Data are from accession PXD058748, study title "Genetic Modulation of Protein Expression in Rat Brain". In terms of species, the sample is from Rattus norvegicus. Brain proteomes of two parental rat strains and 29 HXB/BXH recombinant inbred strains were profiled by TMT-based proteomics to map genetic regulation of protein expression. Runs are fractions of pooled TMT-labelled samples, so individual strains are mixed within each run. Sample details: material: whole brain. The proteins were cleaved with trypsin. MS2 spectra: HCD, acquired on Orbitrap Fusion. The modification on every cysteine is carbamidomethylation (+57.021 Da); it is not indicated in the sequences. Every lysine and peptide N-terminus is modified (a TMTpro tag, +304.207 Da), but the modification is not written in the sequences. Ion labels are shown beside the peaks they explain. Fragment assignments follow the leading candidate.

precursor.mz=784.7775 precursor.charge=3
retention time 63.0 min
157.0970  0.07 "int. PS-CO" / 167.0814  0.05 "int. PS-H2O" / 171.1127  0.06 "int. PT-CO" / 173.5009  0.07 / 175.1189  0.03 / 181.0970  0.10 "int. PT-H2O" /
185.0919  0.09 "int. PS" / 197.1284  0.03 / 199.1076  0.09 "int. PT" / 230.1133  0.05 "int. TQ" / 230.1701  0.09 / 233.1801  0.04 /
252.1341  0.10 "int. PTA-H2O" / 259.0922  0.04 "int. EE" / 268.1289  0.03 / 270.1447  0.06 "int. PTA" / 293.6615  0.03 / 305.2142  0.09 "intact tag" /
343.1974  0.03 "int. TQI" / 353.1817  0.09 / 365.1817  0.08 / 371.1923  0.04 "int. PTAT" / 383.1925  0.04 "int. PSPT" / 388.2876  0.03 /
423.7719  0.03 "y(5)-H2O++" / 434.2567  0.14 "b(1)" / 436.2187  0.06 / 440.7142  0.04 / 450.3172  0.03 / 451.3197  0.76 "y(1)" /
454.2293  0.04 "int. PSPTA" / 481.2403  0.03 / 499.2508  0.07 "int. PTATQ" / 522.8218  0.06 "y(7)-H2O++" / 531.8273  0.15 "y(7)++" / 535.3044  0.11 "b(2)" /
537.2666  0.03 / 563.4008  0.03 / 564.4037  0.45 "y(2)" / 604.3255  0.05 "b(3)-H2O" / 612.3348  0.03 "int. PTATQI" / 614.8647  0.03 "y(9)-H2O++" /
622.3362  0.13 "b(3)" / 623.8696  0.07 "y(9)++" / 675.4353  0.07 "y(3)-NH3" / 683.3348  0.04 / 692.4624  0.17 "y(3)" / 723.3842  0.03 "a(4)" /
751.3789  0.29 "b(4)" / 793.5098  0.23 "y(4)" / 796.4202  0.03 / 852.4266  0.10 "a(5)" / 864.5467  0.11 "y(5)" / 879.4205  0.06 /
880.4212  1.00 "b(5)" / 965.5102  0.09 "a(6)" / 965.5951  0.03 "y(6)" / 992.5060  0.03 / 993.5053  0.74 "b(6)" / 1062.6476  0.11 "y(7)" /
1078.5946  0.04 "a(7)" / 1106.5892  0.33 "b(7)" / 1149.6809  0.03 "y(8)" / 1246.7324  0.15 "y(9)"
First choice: ETSEELLPSPTATQIK
Estimated confidence: 99%
PTMs: only the fixed ones
Molecular formula: C91[13C]14H176N20[15N]4O35
Theoretical neutral mass: 2351.3081 Da
Precursor mass error: +1.1 ppm
Backbone bonds with an ion: 15 of 15
Source protein: RGD1560158 (Predicted), isoform CRA_b (Ndufaf2, A6I5J8)
Protein positions: 114-129
Precursor neutral mass: 2351.311 Da
Residues whose order the peaks leave open: none